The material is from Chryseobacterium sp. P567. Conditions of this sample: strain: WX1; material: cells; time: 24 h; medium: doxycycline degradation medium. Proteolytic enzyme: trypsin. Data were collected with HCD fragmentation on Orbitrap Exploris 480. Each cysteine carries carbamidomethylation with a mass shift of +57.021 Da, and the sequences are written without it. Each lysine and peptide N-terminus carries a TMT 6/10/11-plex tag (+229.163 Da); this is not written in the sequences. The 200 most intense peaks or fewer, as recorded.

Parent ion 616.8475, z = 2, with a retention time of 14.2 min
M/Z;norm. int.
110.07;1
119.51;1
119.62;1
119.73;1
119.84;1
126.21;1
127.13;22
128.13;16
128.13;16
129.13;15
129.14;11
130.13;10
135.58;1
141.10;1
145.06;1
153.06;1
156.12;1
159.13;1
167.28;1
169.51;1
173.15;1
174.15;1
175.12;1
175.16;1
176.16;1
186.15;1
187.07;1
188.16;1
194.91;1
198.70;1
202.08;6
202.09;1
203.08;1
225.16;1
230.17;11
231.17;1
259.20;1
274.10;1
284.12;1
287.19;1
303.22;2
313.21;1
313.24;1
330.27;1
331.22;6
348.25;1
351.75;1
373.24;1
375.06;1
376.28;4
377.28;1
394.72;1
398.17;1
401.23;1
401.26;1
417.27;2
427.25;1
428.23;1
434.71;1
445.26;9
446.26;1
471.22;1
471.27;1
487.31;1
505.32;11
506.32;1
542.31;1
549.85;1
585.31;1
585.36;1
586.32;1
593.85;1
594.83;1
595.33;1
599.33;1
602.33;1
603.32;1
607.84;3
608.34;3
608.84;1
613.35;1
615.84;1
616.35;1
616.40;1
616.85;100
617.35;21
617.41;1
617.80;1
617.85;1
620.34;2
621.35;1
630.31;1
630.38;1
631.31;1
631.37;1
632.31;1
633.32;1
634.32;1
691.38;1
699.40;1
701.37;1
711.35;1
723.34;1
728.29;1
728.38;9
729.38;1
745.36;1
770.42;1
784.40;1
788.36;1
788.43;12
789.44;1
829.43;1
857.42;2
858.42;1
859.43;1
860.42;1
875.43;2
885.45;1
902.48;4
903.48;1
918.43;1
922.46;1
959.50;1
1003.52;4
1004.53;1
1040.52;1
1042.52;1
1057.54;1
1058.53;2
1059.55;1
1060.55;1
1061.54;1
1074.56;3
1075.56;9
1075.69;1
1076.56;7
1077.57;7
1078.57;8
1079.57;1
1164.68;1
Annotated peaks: y1 at 376.28 | y2 at 505.32 | y3 at 620.34 | y4 at 691.38 | y5 at 788.43 | y5 2+ at 394.72 | y6 at 902.48 | b1 at 331.22 | b2 at 445.26 | b3 at 542.31 | b4 at 613.35 | b5 at 728.38 | b6 at 857.42 | y2-H2O at 487.31 | y3-H2O at 602.33 | y3-NH3 at 603.32 | y5-H2O at 770.42 | y6-NH3 at 885.45 | b2-H2O at 427.25 | b2-NH3 at 428.23 | b5-NH3 at 711.35 | a1 at 303.22 | a2 at 417.27 | a4 at 585.36 | a6 at 829.43 | p-H2O 2+ at 607.84 | p-NH3 2+ at 608.34 | p 2+ at 616.85 | internal AD at 187.07 | internal PAD at 284.12 | internal NPAD at 398.17 | cleaved tag at 230.17 | reporter ion at 127.13 | reporter ion at 128.13 | reporter ion at 128.13 | reporter ion at 129.13 | reporter ion at 129.14 | reporter ion at 130.13 | cleaved tag isotope at 231.17 | y1 isotope at 377.28 | b2 isotope at 446.26 | y2 isotope at 506.32 | p-NH3 2+ isotope at 608.84 | p 2+ isotope at 617.35 | p 2+ 2nd isotope at 617.85 | y3 isotope at 621.35 | b5 isotope at 729.38 | y5 isotope at 789.44 | b6 isotope at 858.42 | y6 isotope at 903.48
Putative peptide: TNPADEK
Confidence: 0.99
Alternatives: none close
Modifications: only the fixed ones | Chemical formula: C47[13C]8H91N11[15N]2O18 | Calculated monoisotopic mass: 1231.6814 Da | Explained intensity: 79% | Bond coverage: 6 of 6 | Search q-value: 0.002